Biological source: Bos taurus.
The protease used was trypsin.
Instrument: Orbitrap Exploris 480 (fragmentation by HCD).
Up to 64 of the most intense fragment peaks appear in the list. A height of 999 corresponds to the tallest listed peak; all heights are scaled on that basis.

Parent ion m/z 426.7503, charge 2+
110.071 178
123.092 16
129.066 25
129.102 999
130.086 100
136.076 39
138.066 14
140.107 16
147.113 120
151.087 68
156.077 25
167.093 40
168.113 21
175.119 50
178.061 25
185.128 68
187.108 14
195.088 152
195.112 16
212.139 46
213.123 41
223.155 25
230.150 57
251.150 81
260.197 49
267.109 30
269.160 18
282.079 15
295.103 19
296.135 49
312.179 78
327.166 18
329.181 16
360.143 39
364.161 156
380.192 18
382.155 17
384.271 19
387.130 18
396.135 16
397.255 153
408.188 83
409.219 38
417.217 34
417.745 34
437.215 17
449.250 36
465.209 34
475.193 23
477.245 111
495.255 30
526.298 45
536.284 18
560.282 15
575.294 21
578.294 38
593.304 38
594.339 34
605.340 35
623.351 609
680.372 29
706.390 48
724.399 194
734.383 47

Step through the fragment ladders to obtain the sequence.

Neutral mass 851.486 Da (precursor m/z 426.7503, 2+).

y ions read from the C-terminal end; the starting point is water plus a proton (19.018):
y1 147.113: +128.095 = K
y2 260.197: +113.084 = L/I
y3 397.255: +137.058 = H
y4 526.298: +129.043 = E
y5 623.351: +97.053 = P
y6 724.399: +101.048 = T
Last y -> MH+ (whole peptide): 128.09 = K

Starting from a proton (1.007), the b series reads from the N-terminus:
b2 230.150: +229.143 = perhaps K + T (order unknown)
b(n) 593.304: +363.154 = a stretch of undetermined residues
b(n) 706.390: +113.086 = L/I
End of the b ladder to MH+ - H2O: 128.09 = K

Result: KTPEHLK, 851.487 Da (calculated). Telling L from I takes more than these masses.

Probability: 99%
Annotation: 110.07 imm(H), 129.10 y1-H2O, 130.09 y1-NH3, 147.11 y1, 212.14 b2-H2O, 213.12 b2-NH3, 223.16 int HL-CO, 230.15 b2, 251.15 int HL, 260.20 y2, 267.11 int EH, 312.18 y5 2+, 364.16 int PEH, 380.19 int EHL, 397.26 y3, 417.75 precursor-H2O 2+, 465.21 int TPEH, 477.25 int PEHL, 526.30 y4, 575.29 b5-H2O, 593.30 b5, 605.34 y5-H2O, 623.35 y5, 706.39 b6, 724.40 y6